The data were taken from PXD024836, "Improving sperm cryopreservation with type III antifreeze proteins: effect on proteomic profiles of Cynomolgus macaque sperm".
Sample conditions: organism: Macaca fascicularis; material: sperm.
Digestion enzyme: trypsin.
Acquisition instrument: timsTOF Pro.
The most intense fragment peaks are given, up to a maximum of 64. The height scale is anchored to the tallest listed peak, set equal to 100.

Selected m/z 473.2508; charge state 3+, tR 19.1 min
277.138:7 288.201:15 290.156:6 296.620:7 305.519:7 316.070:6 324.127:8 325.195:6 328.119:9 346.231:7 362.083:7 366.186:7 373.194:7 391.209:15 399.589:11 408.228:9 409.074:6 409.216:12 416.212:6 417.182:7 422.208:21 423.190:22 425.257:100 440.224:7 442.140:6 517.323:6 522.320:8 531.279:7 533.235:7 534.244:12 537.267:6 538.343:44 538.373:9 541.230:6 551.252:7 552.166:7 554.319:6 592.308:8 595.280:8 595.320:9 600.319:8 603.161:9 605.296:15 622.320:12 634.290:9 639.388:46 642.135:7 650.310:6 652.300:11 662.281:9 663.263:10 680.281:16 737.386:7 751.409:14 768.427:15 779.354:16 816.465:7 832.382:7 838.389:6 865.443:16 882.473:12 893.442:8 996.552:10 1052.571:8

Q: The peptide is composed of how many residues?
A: A total of 12 residues.

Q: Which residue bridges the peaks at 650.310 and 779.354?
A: gap=129.044; residue=glutamate (E); residue mass=129.043

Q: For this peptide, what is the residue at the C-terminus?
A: That is arginine (R).

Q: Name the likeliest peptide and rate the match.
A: VEHGLNETIHIR
Confidence: 99%

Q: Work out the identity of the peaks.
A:
288.20  y_2
425.26  y_3
538.34  y_4
639.39  y_5
768.43  y_6
882.47  y_7
1052.57  y_9
595.32  y_10^2+
423.19  b_4
650.31  b_6
779.35  b_7
622.32  b_11^2+
408.23  y_3-NH3
751.41  y_6-NH3
865.44  y_7-NH3
324.13  int EHG
422.21  int HGLN